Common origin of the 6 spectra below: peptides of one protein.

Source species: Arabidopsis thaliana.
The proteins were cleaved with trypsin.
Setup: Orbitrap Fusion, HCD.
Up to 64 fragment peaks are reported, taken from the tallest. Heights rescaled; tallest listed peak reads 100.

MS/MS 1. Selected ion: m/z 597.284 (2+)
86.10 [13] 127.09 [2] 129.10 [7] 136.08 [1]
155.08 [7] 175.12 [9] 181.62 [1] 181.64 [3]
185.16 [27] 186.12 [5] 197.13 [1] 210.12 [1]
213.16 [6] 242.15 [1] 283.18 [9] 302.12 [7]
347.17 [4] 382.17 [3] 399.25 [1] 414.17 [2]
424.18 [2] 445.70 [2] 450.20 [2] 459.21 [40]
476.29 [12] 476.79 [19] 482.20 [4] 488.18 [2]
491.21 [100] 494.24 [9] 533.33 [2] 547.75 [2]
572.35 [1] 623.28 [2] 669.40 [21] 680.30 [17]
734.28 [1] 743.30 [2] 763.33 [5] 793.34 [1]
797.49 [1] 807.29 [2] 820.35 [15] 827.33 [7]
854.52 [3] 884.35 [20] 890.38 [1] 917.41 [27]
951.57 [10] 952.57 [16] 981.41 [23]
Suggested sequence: VIPGM[Oxidation]GEFGDR
Estimated probability: 99%
Matched peaks: 175.12 y1 +R | 347.17 y3 +GD | 494.24 y4 +F | 623.28 y5 +E | 680.30 y6 +G | 827.33 y7 +M[Oxidation] | 414.17 y7(2+) | 884.35 y8 +G | 981.41 y9 +P | 491.21 y9(2+) | 547.75 y10(2+) +I | 213.16 b2 +VI | 763.33 y7-64 | 382.17 y7-64(2+) | 820.35 y8-64 | 917.41 y9-64 | 459.21 y9-64(2+) | 482.20 y9-18(2+) | 185.16 a2 | 127.09 int(PG-28) | 155.08 int(PG) | 302.12 int(PGM[Oxidation]) | 488.18 int(PGM[Oxidation]GE) | 86.10 immonium L/I

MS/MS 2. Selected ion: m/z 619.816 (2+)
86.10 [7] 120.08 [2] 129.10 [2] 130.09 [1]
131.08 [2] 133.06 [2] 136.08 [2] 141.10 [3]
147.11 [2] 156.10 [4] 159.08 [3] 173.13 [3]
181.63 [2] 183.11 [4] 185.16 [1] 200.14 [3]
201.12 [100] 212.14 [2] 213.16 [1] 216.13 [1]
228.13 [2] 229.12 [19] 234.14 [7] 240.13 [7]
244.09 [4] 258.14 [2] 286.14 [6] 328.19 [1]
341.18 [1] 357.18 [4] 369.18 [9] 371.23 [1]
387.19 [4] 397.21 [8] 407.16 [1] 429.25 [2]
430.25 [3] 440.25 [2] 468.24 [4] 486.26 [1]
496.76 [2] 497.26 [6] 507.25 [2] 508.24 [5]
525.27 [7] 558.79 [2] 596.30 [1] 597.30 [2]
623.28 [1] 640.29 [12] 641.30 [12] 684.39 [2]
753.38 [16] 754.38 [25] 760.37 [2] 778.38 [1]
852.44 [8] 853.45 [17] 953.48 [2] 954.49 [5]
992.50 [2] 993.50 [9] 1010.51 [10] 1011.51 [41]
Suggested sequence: DIGTVLDQYSK
Estimated probability: 99%
Matched peaks: 147.11 y1 +K | 234.14 y2 +S | 397.21 y3 +Y | 525.27 y4 +Q | 640.29 y5 +D | 753.38 y6 +L | 852.44 y7 +V | 953.48 y8 +T | 1010.51 y9 +G | 229.12 b2 +DI | 286.14 b3 +G | 387.19 b4 +T | 486.26 b5 +V | 129.10 y1-18 | 130.09 y1-17 | 216.13 y2-18 | 507.25 y4-18 | 508.24 y4-17 | 992.50 y9-18 | 496.76 y9-18(2+) | 369.18 b4-18 | 468.24 b5-18 | 201.12 a2 | 258.14 a3 | 131.08 int(GT-28) | 159.08 int(GT) | 185.16 int(VL-28) | 213.16 int(VL) | 244.09 int(DQ) | 328.19 int(VLD) | 357.18 int(LDQ) | 371.23 int(IGTV) | 407.16 int(DQY) | 86.10 immonium L/I | 136.08 immonium Y

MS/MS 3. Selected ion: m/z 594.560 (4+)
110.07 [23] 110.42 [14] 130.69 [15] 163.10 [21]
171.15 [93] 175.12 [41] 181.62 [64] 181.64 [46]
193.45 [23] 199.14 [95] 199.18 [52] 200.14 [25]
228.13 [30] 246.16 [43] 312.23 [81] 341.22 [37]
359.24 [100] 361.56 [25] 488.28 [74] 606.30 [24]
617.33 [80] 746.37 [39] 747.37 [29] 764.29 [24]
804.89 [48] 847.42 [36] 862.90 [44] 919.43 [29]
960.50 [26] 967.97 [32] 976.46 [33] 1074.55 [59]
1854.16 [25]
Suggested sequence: VVLINLDSFYHNLTEEELAR
Estimated probability: 99%
Matched peaks: 175.12 y1 +R | 246.16 y2 +A | 359.24 y3 +L | 488.28 y4 +E | 617.33 y5 +E | 746.37 y6 +E | 847.42 y7 +T | 960.50 y8 +L | 1074.55 y9 +N | 606.30 y10(2+) +H | 804.89 y13(2+) +SFY | 199.14 b2 +VV | 312.23 b3 +L | 171.15 a2 | 200.14 int(IN-28) | 228.13 int(IN) | 341.22 int(LIN) | 110.07 immonium H

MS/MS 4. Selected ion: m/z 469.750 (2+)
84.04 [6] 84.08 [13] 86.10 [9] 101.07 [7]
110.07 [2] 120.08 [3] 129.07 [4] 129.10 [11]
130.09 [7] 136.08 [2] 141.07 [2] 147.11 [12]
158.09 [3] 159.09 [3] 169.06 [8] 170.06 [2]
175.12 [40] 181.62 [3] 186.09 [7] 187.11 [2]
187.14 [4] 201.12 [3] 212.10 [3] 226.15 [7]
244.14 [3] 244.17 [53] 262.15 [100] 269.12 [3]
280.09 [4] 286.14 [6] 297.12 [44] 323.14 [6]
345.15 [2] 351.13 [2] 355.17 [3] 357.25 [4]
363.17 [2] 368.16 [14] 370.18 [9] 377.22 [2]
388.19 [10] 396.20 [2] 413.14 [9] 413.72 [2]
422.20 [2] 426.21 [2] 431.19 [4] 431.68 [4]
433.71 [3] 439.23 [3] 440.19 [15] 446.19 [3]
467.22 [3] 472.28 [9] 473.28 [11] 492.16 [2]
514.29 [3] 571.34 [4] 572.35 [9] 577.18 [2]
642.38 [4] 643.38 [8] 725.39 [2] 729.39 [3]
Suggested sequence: [Gln->pyro-Glu]-QGQAVDIPK
Estimated probability: 99%
Matched peaks: 147.11 y1 +K | 244.17 y2 +P | 357.25 y3 +I | 472.28 y4 +D | 571.34 y5 +V | 642.38 y6 +A | 169.06 b2 +[Gln->pyro-Glu]-QG | 297.12 b3 +Q | 368.16 b4 +A | 467.22 b5 +V | 129.10 y1-18 | 130.09 y1-17 | 226.15 y2-18 | 280.09 b3-17 | 351.13 b4-17 | 84.04 a1 | 141.07 a2 | 269.12 a3 | 439.23 a5 | 286.14 int(AVD) | 84.08 immonium K-17 | 86.10 immonium L/I | 101.07 immonium Q

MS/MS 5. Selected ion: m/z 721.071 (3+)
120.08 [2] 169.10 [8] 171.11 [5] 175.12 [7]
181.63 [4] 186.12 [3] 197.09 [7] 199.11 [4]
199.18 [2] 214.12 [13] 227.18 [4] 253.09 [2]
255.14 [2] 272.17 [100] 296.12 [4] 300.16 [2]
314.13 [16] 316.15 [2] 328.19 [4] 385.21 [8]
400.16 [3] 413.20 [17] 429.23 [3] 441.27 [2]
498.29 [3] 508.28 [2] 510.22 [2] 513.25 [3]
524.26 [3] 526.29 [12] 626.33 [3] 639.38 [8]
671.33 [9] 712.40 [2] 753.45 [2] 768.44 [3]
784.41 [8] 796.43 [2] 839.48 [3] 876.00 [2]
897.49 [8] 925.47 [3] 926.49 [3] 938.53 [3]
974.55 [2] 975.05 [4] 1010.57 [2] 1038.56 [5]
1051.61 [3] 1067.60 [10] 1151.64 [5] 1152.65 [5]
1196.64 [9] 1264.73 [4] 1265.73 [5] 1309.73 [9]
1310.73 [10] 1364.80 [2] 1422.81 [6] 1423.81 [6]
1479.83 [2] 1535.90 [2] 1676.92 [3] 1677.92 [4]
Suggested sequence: VNPTDVIILEGILLFHDPR
Estimated probability: 99%
Matched peaks: 175.12 y1 +R | 272.17 y2 +P | 524.26 y4 +HD | 671.33 y5 +F | 784.41 y6 +L | 897.49 y7 +L | 1010.57 y8 +I | 1067.60 y9 +G | 1196.64 y10 +E | 1309.73 y11 +L | 1422.81 y12 +I | 1535.90 y13 +I | 768.44 y13(2+) | 974.55 y17(2+) | 214.12 b2 +VN | 1151.64 b11 | 255.14 y2-17 | 197.09 b2-17 | 510.22 b5-17 | 186.12 a2 | 171.11 int(GI) | 199.11 int(PT) | 199.18 int(II-28) | 227.18 int(II) | 253.09 int(HD) | 296.12 int(PTD-18) | 300.16 int(LEG) | 314.13 int(PTD) | 316.15 int(TDV) | 328.19 int(DVI) | 400.16 int(FHD) | 413.20 int(PTDV) | 429.23 int(TDVI) | 513.25 int(LFHD) | 526.29 int(PTDVI) | 120.08 immonium F | 975.05 y17(2+)+i | 1152.65 b11+i | 1310.73 y11+i | 1423.81 y12+i

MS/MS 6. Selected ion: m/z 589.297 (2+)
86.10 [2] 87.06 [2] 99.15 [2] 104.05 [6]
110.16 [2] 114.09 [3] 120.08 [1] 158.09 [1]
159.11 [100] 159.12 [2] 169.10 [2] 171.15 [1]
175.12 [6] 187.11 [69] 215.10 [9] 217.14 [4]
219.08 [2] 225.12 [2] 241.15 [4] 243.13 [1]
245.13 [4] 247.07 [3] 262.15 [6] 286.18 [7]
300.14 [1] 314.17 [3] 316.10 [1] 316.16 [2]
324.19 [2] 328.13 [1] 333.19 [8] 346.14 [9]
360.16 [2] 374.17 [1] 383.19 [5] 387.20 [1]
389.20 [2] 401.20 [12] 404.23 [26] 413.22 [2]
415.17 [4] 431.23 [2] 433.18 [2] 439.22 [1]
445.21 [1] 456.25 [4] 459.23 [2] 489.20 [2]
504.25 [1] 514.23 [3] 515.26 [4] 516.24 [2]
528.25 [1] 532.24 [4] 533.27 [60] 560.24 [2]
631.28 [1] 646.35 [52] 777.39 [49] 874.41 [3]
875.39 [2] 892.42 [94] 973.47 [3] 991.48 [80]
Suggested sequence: SVVDMIEAASR
Estimated probability: 99%
Matched peaks: 175.12 y1 +R | 262.15 y2 +S | 333.19 y3 +A | 404.23 y4 +A | 533.27 y5 +E | 646.35 y6 +I | 777.39 y7 +M | 389.20 y7(2+) | 892.42 y8 +D | 991.48 y9 +V | 187.11 b2 +SV | 286.18 b3 +V | 401.20 b4 +D | 532.24 b5 +M | 158.09 y1-17 | 245.13 y2-17 | 316.16 y3-17 | 387.20 y4-17 | 515.26 y5-18 | 516.24 y5-17 | 874.41 y8-18 | 875.39 y8-17 | 973.47 y9-18 | 169.10 b2-18 | 383.19 b4-18 | 514.23 b5-18 | 159.11 a2 | 504.25 a5 | 215.10 int(VD) | 219.08 int(DM-28) | 225.12 int(IE-18) | 243.13 int(IE) | 247.07 int(DM) | 314.17 int(VVD) | 346.14 int(VDM) | 360.16 int(DMI) | 374.17 int(MIE) | 445.21 int(VVDM) | 459.23 int(VDMI) | 489.20 int(DMIE) | 86.10 immonium L/I | 104.05 immonium M

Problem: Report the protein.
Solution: Uridine kinase-like protein 4 (UKL4, O65583).

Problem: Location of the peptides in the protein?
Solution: SVVDMIEAASR (5-15), VVLINLDSFYHNLTEEELAR (78-97), QGQAVDIPK (123-131), VNPTDVIILEGILLFHDPR (145-163), DIGTVLDQYSK (196-206), VIPGMGEFGDR (452-462).

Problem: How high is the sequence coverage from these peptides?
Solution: The coverage comes to 81 of 469 residues, or 17%.